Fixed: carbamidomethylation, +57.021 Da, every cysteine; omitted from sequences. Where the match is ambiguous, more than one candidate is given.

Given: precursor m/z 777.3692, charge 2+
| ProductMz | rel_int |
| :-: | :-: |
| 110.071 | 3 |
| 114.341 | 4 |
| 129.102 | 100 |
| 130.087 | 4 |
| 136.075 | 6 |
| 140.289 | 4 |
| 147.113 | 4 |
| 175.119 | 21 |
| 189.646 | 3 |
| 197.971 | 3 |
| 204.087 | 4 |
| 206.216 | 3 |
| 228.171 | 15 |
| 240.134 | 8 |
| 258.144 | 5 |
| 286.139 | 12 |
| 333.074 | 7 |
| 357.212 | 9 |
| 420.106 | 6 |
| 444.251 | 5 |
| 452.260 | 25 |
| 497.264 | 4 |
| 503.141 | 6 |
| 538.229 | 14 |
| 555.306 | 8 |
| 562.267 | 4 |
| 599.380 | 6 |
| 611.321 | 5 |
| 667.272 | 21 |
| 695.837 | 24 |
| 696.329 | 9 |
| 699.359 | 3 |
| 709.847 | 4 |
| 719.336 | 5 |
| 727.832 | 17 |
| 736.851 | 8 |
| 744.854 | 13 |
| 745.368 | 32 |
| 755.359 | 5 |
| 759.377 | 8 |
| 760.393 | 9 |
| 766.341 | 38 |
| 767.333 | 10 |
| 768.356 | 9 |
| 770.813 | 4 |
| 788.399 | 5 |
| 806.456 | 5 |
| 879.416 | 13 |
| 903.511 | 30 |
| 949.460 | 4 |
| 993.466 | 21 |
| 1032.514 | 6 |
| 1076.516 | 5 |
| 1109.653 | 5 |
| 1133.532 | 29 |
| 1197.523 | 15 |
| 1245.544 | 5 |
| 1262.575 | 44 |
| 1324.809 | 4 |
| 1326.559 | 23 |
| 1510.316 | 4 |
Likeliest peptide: VKEGM[+15.9949]NIVEAM[+31.9898]ER - high
PTMs: oxidation on M5 and dioxidation on M11; Chemical formula: C62H108N18O24S2; Explained intensity: 48%; Bonds covered: 9 of 12; From protein: Peptidyl-prolyl cis-trans isomerase A (PPIA, P62937); Position in protein: 132-144; Organism: Homo sapiens; Observed mass: 1552.724 Da
Ion assignments: y_1 = 175.119, y_4 = 538.229, y_5 = 667.272, y_6 = 766.341, y_7 = 879.416, y_8 = 993.466, y_10 = 1197.523, y_11 = 1326.559, y_12++ = 727.832, b_2 = 228.171, b_3 = 357.212, b_7 = 788.399, y_10-CH4SO = 1133.532, y_11-CH4SO = 1262.575, y_12-CH4SO++ = 695.837, p-CH4SO++ = 745.368, p-H2O++ = 768.356

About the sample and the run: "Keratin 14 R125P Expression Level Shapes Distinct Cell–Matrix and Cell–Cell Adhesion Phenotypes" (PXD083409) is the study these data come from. The analysed material came from Homo sapiens. Recorded for this sample: material: integrin adhesion complexes from keratinocytes; time: 72 h culture; extract: DTBP-crosslinked integrin adhesion complex isolation, in-gel trypsin digestion. The protein sample was treated with trypsin for digestion. Instrument = Q Exactive HF.